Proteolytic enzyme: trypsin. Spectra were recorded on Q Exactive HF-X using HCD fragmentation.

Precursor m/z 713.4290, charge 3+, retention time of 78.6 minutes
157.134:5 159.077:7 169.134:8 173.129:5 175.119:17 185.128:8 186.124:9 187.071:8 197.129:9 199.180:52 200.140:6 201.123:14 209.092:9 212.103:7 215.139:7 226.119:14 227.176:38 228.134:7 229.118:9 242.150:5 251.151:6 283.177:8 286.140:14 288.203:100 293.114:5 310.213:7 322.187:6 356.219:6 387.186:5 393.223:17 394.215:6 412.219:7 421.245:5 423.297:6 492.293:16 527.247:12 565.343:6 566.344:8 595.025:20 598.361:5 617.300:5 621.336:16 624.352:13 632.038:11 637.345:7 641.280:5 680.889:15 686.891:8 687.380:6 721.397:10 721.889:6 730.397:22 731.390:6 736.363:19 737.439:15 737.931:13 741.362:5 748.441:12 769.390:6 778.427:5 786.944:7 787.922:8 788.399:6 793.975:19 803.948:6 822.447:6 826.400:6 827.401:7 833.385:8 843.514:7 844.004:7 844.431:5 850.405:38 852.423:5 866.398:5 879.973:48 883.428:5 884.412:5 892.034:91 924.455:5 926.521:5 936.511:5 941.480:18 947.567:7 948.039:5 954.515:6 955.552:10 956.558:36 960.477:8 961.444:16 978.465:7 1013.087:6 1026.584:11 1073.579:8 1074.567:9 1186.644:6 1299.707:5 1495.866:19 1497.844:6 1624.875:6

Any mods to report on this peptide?
None.

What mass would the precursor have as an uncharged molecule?
By the relation M = (m/z − 1.00728) × 3, M is 2137.265 Da.

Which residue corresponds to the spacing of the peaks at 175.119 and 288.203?
The peaks are 113.084 apart, matching leucine or isoleucine (L/I) with residue mass 113.084.

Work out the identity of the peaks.
175.12 (y1), 288.20 (y2), 624.35 (y11(2+)), 680.89 (y12(2+)), 737.44 (y13(2+)), 793.98 (y14(2+)), 843.51 (y15(2+)), 892.03 (y16(2+)), 595.03 (y16(3+)), 956.56 (y17(2+)), 1013.09 (y18(2+)), 227.18 (b2), 356.22 (b3), 948.04 (y17-NH3(2+)), 199.18 (a2), 228.13 (int(AGV)), 310.21 (int(PVL)), 423.30 (int(PVLL))

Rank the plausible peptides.
- LLEPVLLLGKERFAGVDIR (prob. 99%)
Likely also present: IASDGLKGRVFEVSLADLQNDEVAFR (4+), giving 185.13 (b2), 322.19 (y2), 387.19 (b4), 393.22 (y3), 492.29 (y4), 621.34 (y5), 736.36 (y6), 850.41 (y7), 978.47 (y8)